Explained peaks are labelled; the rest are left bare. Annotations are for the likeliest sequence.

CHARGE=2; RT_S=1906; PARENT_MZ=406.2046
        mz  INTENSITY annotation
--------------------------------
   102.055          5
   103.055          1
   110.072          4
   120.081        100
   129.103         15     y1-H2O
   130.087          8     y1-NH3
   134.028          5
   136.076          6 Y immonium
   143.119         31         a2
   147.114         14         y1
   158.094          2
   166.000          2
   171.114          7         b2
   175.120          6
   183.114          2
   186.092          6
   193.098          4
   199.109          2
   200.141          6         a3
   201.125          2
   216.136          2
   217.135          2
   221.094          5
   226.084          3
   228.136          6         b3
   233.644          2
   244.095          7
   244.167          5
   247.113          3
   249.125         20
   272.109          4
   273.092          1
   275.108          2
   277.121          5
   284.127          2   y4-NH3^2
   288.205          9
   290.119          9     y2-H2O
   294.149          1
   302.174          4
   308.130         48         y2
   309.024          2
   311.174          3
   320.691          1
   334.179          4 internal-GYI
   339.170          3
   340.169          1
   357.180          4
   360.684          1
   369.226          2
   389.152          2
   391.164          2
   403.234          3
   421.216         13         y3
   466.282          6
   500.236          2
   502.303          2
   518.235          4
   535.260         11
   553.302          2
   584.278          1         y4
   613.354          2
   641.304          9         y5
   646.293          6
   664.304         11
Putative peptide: AVGYIC[Carboxymethyl]K (99%)
Modifications: carboxymethylation on C6 | Monoisotopic mass: 810.3946 Da | Precursor error: +0.1 ppm | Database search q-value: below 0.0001 | Organism: Mus musculus | Neutral mass: 810.395 Da

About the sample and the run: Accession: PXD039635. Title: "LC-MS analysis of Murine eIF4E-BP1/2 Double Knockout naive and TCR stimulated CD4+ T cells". Organism(s): Mus musculus. Conditions of this sample: material: CD4+ T cells. enzyme=trypsin. Spectrometer: Orbitrap Fusion.